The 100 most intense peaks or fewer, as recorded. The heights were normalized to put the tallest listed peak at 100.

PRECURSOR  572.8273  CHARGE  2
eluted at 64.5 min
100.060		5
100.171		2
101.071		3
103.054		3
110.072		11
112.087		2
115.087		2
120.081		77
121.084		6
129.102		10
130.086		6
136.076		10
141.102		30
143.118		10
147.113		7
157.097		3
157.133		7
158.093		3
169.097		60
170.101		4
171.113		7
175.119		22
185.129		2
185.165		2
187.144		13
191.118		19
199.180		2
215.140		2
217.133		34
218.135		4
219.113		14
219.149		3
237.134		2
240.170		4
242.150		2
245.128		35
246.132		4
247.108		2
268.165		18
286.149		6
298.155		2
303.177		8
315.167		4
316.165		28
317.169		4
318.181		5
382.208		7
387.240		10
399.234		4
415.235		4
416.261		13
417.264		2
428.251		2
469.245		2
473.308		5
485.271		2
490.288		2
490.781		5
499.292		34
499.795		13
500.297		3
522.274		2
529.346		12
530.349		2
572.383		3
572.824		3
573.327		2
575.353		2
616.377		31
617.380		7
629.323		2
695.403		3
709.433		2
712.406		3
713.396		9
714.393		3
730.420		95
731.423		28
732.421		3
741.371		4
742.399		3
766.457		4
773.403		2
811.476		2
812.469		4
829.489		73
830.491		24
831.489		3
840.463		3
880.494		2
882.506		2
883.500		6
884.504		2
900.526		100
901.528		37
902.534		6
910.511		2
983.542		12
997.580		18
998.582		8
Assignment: FPAVNSLIQR
Certainty: 99%
Also possible: none found
PTMs: none
Formula: C52H85N15O14
Matched intensity: 83%
Protein: Golgi SNAP receptor complex member 1 (GOSR1, O95249)
Residues: 212-221
Organism: Homo sapiens
Observed mass: 1143.640 Da
Order taken from the database: none
Peak labels: 175.12 [y1], 303.18 [y2], 416.26 [y3], 529.35 [y4], 616.38 [y5], 730.42 [y6], 829.49 [y7], 900.53 [y8], 997.58 [y9], 499.29 [y9^2+], 245.13 [b2], 316.17 [b3], 415.24 [b4], 158.09 [y1-17], 286.15 [y2-17], 399.23 [y3-17], 712.41 [y6-18], 713.40 [y6-17], 811.48 [y7-18], 812.47 [y7-17], 883.50 [y8-17], 490.29 [y9-18^2+], 490.78 [y9-17^2+], 298.16 [b3-18], 217.13 [a2], 387.24 [a4], 572.82 [prec^2+], 141.10 [int. PA-28], 143.12 [int. AV-28], 169.10 [int. PA], 171.11 [int. AV], 242.15 [int. IQ], 268.17 [int. PAV], 315.17 [int. NSL], 382.21 [int. PAVN], 428.25 [int. NSLI], 101.07 [immonium Q], 112.09 [immonium R-17], 120.08 [immonium F], 121.08 [immonium F isotope], 170.10 [int. PA isotope], 218.14 [a2 isotope], 246.13 [b2 isotope], 317.17 [b3 isotope], 417.26 [y3 isotope], 499.80 [y9^2+ isotope], 500.30 [y9^2+ 2nd isotope], 530.35 [y4 isotope], 573.33 [prec^2+ isotope], 617.38 [y5 isotope], 714.39 [y6-17 isotope], 731.42 [y6 isotope], 732.42 [y6 2nd isotope], 830.49 [y7 isotope], 831.49 [y7 2nd isotope], 884.50 [y8-17 isotope], 901.53 [y8 isotope], 902.53 [y8 2nd isotope], 998.58 [y9 isotope]

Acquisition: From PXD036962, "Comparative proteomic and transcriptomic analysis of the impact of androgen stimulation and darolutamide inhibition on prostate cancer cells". The sample derives from Homo sapiens. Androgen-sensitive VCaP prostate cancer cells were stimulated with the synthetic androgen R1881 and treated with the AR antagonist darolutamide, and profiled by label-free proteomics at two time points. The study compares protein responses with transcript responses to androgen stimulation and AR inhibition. Sample conditions: strain: VCaP; material: prostate cancer cell line. The protease here was trypsin. Instrument: Q Exactive Plus (fragmentation by HCD).